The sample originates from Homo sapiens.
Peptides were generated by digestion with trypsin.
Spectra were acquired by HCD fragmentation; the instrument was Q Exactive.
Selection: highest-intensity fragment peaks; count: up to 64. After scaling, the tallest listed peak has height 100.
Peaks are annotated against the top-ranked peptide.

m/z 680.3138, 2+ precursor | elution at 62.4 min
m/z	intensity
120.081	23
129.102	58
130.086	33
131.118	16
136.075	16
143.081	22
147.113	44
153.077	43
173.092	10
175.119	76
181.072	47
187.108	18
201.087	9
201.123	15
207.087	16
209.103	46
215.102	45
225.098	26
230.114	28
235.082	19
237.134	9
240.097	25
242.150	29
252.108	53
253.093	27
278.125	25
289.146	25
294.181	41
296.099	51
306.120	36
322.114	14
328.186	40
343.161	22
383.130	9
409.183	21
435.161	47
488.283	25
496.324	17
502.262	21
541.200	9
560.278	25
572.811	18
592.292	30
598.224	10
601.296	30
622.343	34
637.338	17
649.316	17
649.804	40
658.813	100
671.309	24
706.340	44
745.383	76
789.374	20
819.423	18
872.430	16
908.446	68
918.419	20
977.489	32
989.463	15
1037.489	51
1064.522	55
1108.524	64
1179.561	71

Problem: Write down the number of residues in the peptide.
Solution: Peptide length = 12 residues.

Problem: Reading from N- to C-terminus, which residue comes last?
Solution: Lysine, symbol K.

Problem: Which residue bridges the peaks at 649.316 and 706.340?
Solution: gap=57.024; residue=glycine (G); residue mass=57.021

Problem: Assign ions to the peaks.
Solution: [(147.113, "y_1"), (294.181, "y_2"), (649.316, "y_5"), (706.340, "y_6"), (819.423, "y_7"), (977.489, "y_9"), (1064.522, "y_10"), (601.296, "y_11 2+"), (296.099, "b_2"), (383.130, "b_3"), (541.200, "b_5"), (129.102, "y_1-H2O"), (130.086, "y_1-NH3"), (592.292, "y_11-H2O 2+"), (671.309, "p-H2O 2+"), (120.081, "imm(F)")]

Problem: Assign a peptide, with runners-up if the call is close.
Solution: [Carbamyl]-DHSGTLGPEEFK, fairly confident

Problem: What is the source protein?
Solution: Alpha-actinin-1 (ACTN1, P12814), residues 761 to 772.

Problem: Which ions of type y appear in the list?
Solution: y1, y2, y5, y6, y7, y9, y10 and y11.

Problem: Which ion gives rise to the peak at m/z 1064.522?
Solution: At m/z 1064.522 the ion is y_10, which denotes the last 10 residues (SGTLGPEEFK), charge 1+.